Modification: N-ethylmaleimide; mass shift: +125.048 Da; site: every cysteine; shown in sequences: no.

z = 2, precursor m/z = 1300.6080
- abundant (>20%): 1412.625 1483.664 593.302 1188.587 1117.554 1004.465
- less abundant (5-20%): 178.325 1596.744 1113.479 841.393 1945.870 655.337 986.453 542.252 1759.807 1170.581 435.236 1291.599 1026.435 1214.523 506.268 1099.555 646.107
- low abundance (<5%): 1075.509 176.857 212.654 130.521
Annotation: 435.236: y3, 506.268: y4, 593.302: y5, 1026.435: y10, 1113.479: y11, 1214.523: y12, 1412.625: y14, 1483.664: y15, 1596.744: y16, 1759.807: y17, 1945.870: y19, 542.252: b6, 655.337: b7, 841.393: b9, 1004.465: b10, 1117.554: b11, 1188.587: b12, 986.453: b10-H2O, 1170.581: b12-H2O, 1291.599: prec-H2O^2
Peptide call: LGAGDQLGEYIAPTTSSSSGN(+0.98)SAPYR
Confidence: 0.85
Could also be: none
Mods: deamidation on N21; Elemental formula: C110H170N30O43; Calculated mass: 2599.2038 Da; Share of listed intensity explained: 90%; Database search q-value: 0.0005; Precursor neutral mass: 2599.201 Da; Order not shown by the fragments: L1-Q6, G8-E9, P13-T14, S17-N21, P24-R26

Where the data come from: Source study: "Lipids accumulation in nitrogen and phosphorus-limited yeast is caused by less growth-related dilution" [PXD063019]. Species in the dataset: Yarrowia lipolytica and Rhodotorula toruloides. Recorded for this sample: strain: IFO0880; material: cells; method: label-free data-dependent acquisition, Orbitrap Fusion Lumos. Enzymatic digestion was performed using trypsin. The experiment used HCD for fragmentation.